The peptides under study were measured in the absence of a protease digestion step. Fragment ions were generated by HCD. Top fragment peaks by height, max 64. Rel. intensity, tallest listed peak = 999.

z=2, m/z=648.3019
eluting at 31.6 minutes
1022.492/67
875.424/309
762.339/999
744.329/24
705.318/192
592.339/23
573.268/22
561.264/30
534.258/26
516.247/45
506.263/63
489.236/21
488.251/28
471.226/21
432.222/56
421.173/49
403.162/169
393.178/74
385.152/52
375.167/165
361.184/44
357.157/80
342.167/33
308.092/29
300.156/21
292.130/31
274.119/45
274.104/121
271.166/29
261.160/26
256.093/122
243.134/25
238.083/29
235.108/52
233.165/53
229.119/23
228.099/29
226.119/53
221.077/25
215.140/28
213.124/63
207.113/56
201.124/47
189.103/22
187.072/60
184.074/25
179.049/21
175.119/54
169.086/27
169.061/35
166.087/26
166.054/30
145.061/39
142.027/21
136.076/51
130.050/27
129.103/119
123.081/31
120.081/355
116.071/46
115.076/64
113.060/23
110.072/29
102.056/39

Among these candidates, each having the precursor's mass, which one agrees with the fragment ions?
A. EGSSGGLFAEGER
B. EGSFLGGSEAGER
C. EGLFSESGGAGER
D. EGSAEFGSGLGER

Candidate B: EGSFLGGSEAGER.

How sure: 99%
Marked peaks: y1 = 175.119, y3 = 361.184, y4 = 432.222, y5 = 561.264, y7 = 705.318, y8 = 762.339, y9 = 875.424, y10 = 1022.492, b2 = 187.072, b3 = 274.104, b4 = 421.173, b5 = 534.258, y8-18 = 744.329, b2-18 = 169.061, b3-18 = 256.093, b4-18 = 403.162, b5-18 = 516.247, b6-18 = 573.268, a1 = 102.056, a4 = 393.178, a5 = 506.263, int GS = 145.061, int SF-28 = 207.113, int FL-28 = 233.165, int SF = 235.108, int FL = 261.160, int GSF-18 = 274.119, int GSF = 292.130, immonium F = 120.081